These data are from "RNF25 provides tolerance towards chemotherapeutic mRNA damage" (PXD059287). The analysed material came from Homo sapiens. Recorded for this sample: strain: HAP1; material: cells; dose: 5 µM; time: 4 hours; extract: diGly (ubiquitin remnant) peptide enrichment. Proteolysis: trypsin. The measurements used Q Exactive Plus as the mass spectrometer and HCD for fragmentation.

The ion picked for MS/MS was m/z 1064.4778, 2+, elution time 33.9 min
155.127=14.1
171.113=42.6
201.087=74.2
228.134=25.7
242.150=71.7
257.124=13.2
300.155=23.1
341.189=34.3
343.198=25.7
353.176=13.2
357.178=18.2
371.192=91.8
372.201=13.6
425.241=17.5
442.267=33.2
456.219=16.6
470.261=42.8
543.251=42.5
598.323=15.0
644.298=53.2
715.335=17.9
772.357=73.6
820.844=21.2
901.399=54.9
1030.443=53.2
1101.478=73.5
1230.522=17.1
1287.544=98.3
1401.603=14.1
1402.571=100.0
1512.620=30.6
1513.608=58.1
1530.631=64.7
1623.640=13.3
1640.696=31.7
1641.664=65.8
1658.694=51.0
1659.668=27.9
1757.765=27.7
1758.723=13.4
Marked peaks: 155.127 is y1+ +K[+8.0142], 341.189 is y3+ +GE, 456.219 is y4+ +D, 543.251 is y5+ +S, 644.298 is y6+ +T, 715.335 is y7+ +A, 772.357 is y8+ +G, 901.399 is y9+ +E, 1030.443 is y10+ +E, 1101.478 is y11+ +A, 1230.522 is y12+ +E, 1287.544 is y13+ +G, 1402.571 is y14+ +D, 1530.631 is y15+ +Q, 1658.694 is y16+ +Q, 1757.765 is y17+ +V, 171.113 is b2+ +GL, 242.150 is b3+ +A, 371.192 is b4+ +E, 470.261 is b5+ +V, 598.323 is b6+ +Q, 1512.620 is y15-H2O+, 1513.608 is y15-NH3+, 1641.664 is y16-NH3+, 820.844 is y16-H2O++, 343.198 is a4+, 442.267 is a5+, 201.087 is int(AE), 228.134 is int(VQ), 257.124 is int(QQ), 300.155 is int(AEV), 357.178 is int(EVQ)
Peptide: GLAEVQQDGEAEEGATSDGEK[+8.0142]
Assignment confidence: 0.99
Mods: a heavy SILAC label on K21; Calculated monoisotopic mass: 2126.9331 Da; Error: +3.7 ppm; Protein's organism: Homo sapiens